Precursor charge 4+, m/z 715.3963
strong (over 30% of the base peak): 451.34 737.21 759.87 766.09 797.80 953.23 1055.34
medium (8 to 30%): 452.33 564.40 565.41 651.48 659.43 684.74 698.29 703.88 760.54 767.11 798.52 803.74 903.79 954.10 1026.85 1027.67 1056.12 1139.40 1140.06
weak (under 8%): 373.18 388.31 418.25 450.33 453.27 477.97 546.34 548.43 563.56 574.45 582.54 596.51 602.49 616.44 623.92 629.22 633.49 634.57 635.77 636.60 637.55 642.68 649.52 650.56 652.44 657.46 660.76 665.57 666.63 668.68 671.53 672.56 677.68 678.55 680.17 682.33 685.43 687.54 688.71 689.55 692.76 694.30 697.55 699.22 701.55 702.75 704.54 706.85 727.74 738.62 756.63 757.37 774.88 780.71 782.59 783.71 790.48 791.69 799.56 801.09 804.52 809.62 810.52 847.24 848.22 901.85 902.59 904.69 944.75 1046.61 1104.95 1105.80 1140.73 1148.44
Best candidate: [+304.2071]-LGLSDMNLYDHELVFGVSLK[+304.2071] (confident, 99%)
Modified residues: a TMTpro tag on the N-terminus and a TMTpro tag on K20
Molecular formula: C118[13C]14H210N26[15N]4O37S
Theoretical neutral mass: 2857.5545 Da
Matched intensity: 28%
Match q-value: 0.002
Protein: Bleomycin hydrolase (BLMH, Q13867)
Observed mass: 2857.556 Da
Annotation:
mz,ion
418.25,b1
451.34,y1
452.33,y1 isotope
564.40,y2
565.41,y2 isotope
651.48,y3
652.44,y3 isotope
903.79,b13++ or y13-H2O++
953.23,b14++
1026.85,b15++ or y15-NH3++
1055.34,b16++

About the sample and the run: The sample derives from Homo sapiens. The enzyme used for digestion was trypsin. Mass spectrometer: Orbitrap Eclipse. Fragmentation method: CID. Fragments were measured at unit resolution, so match them within 0.5 m/z.